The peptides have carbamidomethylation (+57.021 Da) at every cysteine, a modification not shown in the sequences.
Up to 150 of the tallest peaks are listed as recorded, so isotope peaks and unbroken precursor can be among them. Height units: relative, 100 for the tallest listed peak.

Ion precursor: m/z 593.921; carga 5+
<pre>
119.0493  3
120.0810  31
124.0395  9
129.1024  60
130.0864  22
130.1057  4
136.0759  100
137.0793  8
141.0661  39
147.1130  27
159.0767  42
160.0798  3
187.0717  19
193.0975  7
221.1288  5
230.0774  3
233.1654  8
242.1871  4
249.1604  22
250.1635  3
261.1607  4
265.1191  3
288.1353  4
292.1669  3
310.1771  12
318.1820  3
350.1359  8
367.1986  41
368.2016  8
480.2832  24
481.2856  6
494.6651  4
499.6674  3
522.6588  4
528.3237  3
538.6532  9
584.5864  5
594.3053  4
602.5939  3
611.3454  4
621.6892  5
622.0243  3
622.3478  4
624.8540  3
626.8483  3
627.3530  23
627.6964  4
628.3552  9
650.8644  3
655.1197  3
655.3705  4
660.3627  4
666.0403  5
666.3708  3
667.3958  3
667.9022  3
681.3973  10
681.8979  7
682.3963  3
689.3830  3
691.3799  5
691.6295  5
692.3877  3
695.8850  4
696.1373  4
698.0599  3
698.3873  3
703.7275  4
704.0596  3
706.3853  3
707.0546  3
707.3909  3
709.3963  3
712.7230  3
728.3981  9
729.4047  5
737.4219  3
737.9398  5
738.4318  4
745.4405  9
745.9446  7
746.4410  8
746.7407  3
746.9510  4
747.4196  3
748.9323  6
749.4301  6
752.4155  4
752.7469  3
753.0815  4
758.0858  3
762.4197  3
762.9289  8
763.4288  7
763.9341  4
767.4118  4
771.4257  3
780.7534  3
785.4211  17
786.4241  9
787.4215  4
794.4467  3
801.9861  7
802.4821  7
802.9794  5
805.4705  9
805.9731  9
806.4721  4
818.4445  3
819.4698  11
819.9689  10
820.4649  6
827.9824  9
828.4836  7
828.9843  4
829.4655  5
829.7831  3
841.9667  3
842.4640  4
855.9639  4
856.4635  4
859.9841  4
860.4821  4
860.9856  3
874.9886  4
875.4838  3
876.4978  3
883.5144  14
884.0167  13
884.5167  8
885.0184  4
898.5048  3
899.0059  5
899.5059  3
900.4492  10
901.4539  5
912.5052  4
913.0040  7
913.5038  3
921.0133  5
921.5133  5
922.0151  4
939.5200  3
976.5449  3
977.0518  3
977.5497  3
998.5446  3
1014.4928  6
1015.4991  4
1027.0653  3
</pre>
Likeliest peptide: GEYIKTWRPRYFLLKNDGTFIGYK
Assignment confidence: 99%
Other candidates: none close
Mods: none
Elemental formula: C142H209N35O35
Matched intensity: 52%
Cleavages seen: 13 of 23
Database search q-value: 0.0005
Observed mass: 2964.569 Da
Annotated peaks:
ion	m/z
imm. Y	136.0759
y1-H2O	129.1024
a2	159.0767
y3	367.1986
imm. F	120.0810
y1	147.1130
y4	480.2832
y5	627.3530
y1-NH3	130.0864
b2	187.0717
y7	785.4211
y2	310.1771
y8	900.4492
y5 M+1	628.3552
y6	728.3981
y7 M+1	786.4241
b3	350.1359
y3 M+1	368.2016
internal-FL-CO	233.1654
imm. Y M+1	137.0793
b14(2+) M+1	913.0040
y9	1014.4928
y4 M+1	481.2856
y8 M+1	901.4539
y6 M+1	729.4047
b14(2+)	912.5052
y7 M+2	787.4215
y7-H2O	767.4118
y9 M+1	1015.4991
internal-TW	288.1353
internal-FL	261.1607
y1-H2O M+1	130.1057
b13(2+)	855.9639
internal-IK	242.1871
b13(2+) M+1	856.4635
internal-ND	230.0774
b15(2+) M+1	977.0518
internal-FIG	318.1820
b16(3+)	689.3830
b15(2+)	976.5449
b14(2+) M+2	913.5038
a2 M+1	160.0798
b15(2+) M+2	977.5497
b18(3+)	746.7407
y2-H2O	292.1669

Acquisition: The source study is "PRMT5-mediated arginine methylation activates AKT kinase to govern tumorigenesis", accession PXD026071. Source organism: Homo sapiens. Conditions of this sample: strain: HEK293T; material: cells; genotype: HA-AKT1 overexpression; time: 48 h post transfection; extract: HA immunoprecipitation, AKT1 gel band. Digest: trypsin. Instrument used: Orbitrap Fusion Lumos. Fragmentation used: HCD.